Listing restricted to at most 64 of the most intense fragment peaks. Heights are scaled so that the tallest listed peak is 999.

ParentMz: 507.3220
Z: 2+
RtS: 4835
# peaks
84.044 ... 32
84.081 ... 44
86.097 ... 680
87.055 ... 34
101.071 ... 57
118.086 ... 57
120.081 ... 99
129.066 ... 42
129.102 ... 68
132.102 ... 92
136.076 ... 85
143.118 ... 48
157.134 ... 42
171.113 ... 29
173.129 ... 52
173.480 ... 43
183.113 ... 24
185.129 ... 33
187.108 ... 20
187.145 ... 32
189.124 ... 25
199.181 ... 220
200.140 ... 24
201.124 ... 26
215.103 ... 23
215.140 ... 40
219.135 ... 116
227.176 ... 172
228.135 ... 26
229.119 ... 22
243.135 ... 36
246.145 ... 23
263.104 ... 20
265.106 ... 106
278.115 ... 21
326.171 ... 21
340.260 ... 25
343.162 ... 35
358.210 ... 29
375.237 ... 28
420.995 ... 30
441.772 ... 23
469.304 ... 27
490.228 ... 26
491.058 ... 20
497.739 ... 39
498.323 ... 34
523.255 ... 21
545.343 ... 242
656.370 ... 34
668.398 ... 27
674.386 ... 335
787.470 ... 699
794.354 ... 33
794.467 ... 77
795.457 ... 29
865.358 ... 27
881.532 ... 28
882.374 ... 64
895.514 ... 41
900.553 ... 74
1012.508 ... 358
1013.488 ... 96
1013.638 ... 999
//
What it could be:
- LLLEGLSRI: 90%
PTMs: none
Chemical formula: C46H84N12O13
Share of listed intensity explained: 66%
Bonds covered: 6 of 8
Neutral mass: 1012.629 Da
Order not fixed by the main ion series: G5-L6, S7-R8
Interpreted peaks: E-H2O immonium = 84.04 | L/I immonium = 86.10 | y(1) = 132.10 | GL-CO internal = 143.12 | GL internal = 171.11 | LS-CO internal = 173.13 | LS-H2O internal = 183.11 | a(2) = 199.18 | LS internal = 201.12 | LE-CO internal = 215.14 | b(2) = 227.18 | LE internal = 243.14 | b(3) = 340.26 | y(3)-NH3 = 358.21 | y(3) = 375.24 | b(8)^2+ = 441.77 | b(4) = 469.30 | y(5) = 545.34 | y(6)-H2O = 656.37 | y(6) = 674.39 | y(7) = 787.47 | y(8) = 900.55 | precursor = 1013.64

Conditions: Sample source (organism): Homo sapiens. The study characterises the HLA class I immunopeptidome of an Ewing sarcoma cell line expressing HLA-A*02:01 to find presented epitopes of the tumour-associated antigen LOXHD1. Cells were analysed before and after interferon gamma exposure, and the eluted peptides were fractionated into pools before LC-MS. Experimental condition: run type: fraction series; strain: SK-N-MC expressing HLA-A*02:01; material: cells; health: Ewing sarcoma; treatment: untreated; extract: HLA class I peptides (bb7.2 immunoprecipitation); fraction: 2. No protease was used to prepare these peptides. Which instrument? Orbitrap Fusion.